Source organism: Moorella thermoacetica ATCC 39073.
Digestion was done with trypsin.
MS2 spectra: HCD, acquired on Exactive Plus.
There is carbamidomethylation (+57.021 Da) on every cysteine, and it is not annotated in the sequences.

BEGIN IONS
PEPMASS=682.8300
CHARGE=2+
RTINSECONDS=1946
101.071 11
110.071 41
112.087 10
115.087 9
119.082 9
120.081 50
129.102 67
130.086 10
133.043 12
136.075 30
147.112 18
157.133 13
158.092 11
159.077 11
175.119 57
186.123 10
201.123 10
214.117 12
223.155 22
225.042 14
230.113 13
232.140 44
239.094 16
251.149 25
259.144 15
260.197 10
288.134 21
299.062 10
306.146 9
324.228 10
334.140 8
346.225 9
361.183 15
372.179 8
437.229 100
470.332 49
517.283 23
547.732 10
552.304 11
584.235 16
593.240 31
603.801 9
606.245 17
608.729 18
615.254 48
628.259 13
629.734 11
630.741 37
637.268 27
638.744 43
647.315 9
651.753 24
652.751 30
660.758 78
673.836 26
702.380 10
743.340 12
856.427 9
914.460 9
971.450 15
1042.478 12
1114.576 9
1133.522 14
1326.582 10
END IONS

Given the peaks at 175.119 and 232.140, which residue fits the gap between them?
The match is glycine (G): gap 57.021, residue mass 57.021.

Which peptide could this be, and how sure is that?
1. ASFADLQDREGR | 0.99

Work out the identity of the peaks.
437.229 -> y7^2+, 175.119 -> y1, 120.081 -> Imm-F, 232.140 -> y2, 517.283 -> y4, 288.134 -> b3-H2O, 361.183 -> y3, 971.450 -> y8-NH3, 1133.522 -> b10, 743.340 -> y6-NH3, 1042.478 -> y9-NH3, 158.092 -> y1-NH3, 101.071 -> Imm-Q, 159.077 -> b2, 112.087 -> Imm-R-NH3, 856.427 -> y7-NH3, 306.146 -> b3, 603.801 -> y10^2+, 647.315 -> y11^2+, 334.140 -> int. FAD, 372.179 -> y6-NH3^2+

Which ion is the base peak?
The ion y7^2+ accounts for m/z 437.229: the last 7 residues (LQDREGR), charge 2+.

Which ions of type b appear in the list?
b2, b3 and b10.